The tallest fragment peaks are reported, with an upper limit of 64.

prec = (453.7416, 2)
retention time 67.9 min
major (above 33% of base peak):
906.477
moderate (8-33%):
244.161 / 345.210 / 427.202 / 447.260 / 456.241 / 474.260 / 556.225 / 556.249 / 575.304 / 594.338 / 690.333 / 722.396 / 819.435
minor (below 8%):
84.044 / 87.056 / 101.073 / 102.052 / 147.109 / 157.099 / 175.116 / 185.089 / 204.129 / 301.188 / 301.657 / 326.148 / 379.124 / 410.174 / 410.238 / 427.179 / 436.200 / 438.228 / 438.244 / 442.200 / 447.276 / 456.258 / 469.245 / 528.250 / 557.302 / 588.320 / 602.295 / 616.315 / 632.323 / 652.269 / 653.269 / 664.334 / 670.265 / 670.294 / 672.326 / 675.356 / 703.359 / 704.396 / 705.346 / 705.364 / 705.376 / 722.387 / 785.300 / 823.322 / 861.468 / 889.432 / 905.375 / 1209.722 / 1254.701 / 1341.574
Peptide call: SPQFSK(cam)R
P(correct): 75%
Neutral mass: 905.469 Da
Marked peaks: 175.116 y1, 447.260 y3, 722.387 y5, 819.435 y6, 185.089 b2, 705.364 y5-NH3, 442.200 b4-H2O, 84.044 Q-NH3 immonium

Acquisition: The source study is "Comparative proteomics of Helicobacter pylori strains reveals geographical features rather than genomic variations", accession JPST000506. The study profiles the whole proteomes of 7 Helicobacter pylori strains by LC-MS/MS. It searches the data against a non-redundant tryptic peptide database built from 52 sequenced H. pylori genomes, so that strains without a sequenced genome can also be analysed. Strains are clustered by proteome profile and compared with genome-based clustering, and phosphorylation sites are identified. Sample conditions: organism: Helicobacter pylori. Protease: trypsin.